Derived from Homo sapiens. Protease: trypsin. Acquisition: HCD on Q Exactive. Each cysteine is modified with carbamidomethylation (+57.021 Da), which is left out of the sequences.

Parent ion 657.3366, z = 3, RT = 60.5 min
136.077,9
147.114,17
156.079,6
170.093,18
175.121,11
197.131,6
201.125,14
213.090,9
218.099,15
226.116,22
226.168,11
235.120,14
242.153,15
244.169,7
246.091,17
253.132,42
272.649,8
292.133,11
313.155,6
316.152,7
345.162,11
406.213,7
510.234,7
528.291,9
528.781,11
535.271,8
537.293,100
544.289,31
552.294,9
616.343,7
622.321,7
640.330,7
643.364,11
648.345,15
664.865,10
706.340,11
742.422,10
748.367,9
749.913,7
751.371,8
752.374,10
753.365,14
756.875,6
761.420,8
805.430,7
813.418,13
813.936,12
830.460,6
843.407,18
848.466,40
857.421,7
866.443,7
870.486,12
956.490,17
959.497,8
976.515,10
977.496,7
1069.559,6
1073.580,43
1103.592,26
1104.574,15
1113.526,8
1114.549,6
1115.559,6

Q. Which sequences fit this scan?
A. NMVLQEDAILHSEDSLR
Reliability: 0.99

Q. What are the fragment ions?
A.
175.121  y1
218.099  a2
246.091  b2
345.162  b3
706.340  y6
748.367  y13-NH3(2+)
756.875  y13(2+)
813.418  y14(2+)
843.407  y7
956.490  y8
1069.559  y9